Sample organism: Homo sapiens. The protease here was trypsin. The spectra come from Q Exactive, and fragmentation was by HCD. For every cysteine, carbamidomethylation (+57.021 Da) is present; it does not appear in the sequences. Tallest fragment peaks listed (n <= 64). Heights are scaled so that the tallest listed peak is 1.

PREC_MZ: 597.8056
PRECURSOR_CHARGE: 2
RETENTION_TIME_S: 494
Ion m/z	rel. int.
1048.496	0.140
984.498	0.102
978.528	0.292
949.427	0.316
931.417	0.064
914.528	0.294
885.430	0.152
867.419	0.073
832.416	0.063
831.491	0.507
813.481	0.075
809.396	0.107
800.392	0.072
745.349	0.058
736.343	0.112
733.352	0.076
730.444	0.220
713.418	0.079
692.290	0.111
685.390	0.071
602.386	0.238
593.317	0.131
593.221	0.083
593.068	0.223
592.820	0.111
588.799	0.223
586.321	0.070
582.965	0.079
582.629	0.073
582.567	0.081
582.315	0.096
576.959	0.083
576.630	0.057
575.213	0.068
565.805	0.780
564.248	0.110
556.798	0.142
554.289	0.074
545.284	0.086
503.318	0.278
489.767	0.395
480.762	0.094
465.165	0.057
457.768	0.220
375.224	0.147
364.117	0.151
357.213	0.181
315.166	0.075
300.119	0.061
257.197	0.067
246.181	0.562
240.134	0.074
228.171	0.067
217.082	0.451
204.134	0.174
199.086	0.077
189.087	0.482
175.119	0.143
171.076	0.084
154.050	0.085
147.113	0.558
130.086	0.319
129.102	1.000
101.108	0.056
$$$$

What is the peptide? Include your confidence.
* SEM(ox)TQVKEVK | firm, 99%

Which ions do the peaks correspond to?
- 101.108: imm(K)
- 129.102: y1-H2O
- 130.086: y1-NH3
- 147.113: y1
- 189.087: a2
- 217.082: b2
- 228.171: y2-H2O
- 246.181: y2
- 300.119: b3-CH4SO
- 357.213: y3-H2O
- 364.117: b3
- 375.224: y3
- 457.768: y8-CH4SO++
- 465.165: b4
- 480.762: y8-H2O++
- 489.767: y8++
- 503.318: y4
- 545.284: y9-H2O++
- 554.289: y9++
- 565.805: precursor-CH4SO++
- 575.213: b5-H2O
- 588.799: precursor-H2O++
- 593.221: b5
- 602.386: y5
- 692.290: b6
- 713.418: y6-NH3
- 730.444: y6
- 813.481: y7-H2O
- 831.491: y7
- 885.430: b8-CH4SO
- 914.528: y8-CH4SO
- 931.417: b8-H2O
- 949.427: b8
- 978.528: y8
- 984.498: b9-CH4SO
- 1048.496: b9

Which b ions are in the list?
b2, b3, b4, b5, b6, b8 and b9.